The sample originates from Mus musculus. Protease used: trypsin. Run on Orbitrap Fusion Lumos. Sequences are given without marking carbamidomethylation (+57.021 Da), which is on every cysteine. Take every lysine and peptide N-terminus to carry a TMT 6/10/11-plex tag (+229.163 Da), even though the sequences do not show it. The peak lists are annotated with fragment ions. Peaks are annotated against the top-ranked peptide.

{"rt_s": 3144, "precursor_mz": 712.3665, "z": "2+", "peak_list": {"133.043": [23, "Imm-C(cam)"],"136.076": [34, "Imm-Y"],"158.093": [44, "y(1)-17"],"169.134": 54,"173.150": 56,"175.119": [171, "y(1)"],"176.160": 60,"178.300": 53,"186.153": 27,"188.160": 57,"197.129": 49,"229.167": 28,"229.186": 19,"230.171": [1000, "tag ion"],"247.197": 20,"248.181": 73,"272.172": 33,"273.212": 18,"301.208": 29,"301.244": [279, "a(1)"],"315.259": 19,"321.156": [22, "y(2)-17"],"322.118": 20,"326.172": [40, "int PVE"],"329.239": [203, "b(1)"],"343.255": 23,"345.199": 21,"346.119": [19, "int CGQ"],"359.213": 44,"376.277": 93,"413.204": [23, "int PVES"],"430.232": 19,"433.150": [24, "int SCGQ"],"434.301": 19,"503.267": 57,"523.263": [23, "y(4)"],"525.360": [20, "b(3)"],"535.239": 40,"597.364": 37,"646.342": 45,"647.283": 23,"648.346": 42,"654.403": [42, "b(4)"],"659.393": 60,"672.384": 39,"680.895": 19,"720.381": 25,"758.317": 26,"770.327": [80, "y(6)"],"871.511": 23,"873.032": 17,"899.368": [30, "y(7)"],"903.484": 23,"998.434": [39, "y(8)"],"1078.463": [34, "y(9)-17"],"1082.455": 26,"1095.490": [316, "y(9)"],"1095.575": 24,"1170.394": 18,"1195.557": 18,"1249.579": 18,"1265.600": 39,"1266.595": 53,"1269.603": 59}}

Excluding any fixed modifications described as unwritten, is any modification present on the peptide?
No modifications to list.

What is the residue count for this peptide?
10 amino acid residues.

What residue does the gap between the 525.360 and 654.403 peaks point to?
The difference is 129.043, which corresponds to glutamate (E), residue mass 129.043.

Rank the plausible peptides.
VPVESCGQYR
Estimated confidence: confident